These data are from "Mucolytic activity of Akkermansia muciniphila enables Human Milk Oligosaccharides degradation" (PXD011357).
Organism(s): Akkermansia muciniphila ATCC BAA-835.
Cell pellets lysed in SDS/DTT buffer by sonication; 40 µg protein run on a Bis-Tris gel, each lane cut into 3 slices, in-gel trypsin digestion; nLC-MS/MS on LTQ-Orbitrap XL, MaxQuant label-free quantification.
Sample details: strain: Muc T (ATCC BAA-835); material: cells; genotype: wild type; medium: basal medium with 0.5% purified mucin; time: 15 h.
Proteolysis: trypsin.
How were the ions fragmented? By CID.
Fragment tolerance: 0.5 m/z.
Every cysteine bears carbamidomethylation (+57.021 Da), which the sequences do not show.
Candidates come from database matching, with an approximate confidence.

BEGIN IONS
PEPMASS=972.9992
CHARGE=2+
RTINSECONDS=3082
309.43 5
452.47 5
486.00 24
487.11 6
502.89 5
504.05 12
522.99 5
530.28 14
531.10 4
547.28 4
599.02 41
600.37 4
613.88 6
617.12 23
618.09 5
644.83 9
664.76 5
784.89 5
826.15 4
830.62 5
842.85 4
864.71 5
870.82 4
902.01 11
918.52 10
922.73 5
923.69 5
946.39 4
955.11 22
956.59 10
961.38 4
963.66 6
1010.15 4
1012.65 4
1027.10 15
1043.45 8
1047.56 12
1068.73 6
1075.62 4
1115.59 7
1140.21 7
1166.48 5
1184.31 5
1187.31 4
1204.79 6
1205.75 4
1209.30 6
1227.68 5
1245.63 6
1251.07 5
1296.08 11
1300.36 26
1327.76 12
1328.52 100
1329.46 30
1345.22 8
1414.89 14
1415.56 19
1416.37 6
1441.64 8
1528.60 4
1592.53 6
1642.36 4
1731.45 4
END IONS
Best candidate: TLAFAIPALECIDPEER
Conf.: 0.90
Chemical formula: C86H137N21O28S
Monoisotopic mass: 1943.9663 Da
Bond coverage: 7 of 16
Source protein: RNA helicase (Amuc_0452, B2UNH8)
Protein positions: 56-72
Residues whose order the peaks leave open: T1-A5, P7-L9, P14-R17
Ions assigned: 486.00 b_5-H2O+ | 487.11 b_5-H2O+ isotope | 504.05 b_5+ | 530.28 y_4+ | 531.10 y_4+ isotope | 599.02 b_6-H2O+ | 617.12 b_6+ | 618.09 b_6+ isotope | 664.76 y_11++ | 918.52 y_7+ | 1047.56 y_8+ | 1187.31 b_11+ | 1300.36 b_12+ | 1328.52 y_11+ | 1329.46 y_11+ isotope | 1415.56 b_13+ | 1416.37 b_13+ isotope | 1441.64 y_12+